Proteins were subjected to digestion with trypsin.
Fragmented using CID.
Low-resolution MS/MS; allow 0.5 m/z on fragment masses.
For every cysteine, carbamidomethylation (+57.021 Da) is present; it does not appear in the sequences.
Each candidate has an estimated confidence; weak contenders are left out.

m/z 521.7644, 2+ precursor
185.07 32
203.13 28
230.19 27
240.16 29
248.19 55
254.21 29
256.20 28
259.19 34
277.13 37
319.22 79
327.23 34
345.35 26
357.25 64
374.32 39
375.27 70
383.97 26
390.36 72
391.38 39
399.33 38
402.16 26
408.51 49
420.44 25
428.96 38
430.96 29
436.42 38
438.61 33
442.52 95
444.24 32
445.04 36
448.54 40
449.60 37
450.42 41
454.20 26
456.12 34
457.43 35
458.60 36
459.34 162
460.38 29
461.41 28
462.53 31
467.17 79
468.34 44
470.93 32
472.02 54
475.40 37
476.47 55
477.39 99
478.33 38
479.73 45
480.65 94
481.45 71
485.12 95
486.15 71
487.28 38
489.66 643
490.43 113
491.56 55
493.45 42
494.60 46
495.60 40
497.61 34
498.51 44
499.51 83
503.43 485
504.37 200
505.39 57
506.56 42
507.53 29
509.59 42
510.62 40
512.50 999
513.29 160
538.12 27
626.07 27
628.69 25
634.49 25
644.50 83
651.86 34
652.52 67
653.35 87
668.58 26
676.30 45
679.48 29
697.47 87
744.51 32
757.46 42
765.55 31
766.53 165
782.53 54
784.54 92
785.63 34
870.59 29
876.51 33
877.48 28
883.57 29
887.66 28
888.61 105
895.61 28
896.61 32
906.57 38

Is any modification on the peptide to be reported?
Affirmative: oxidation on M1, a heavy SILAC label on K6 and a heavy SILAC label on K8.

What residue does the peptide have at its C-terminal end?
Residue: lysine (K).

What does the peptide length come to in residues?
Length: 8 residues.

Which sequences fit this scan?
  M[+15.9949]ENFDK[+8.0142]VK[+8.0142] | confident

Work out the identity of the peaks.
254.21 [y2], 259.19 [b2-H2O], 277.13 [b2], 390.36 [y3], 512.50 [parent-H2O(2+)], 634.49 [y5-H2O], 652.52 [y5], 653.35 [b5], 766.53 [y6], 888.61 [b7], 895.61 [y7]

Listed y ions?
y2, y3, y5, y6 and y7.

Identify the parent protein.
Acyl carrier protein (acpP, A6QGD2), residues 1 to 8.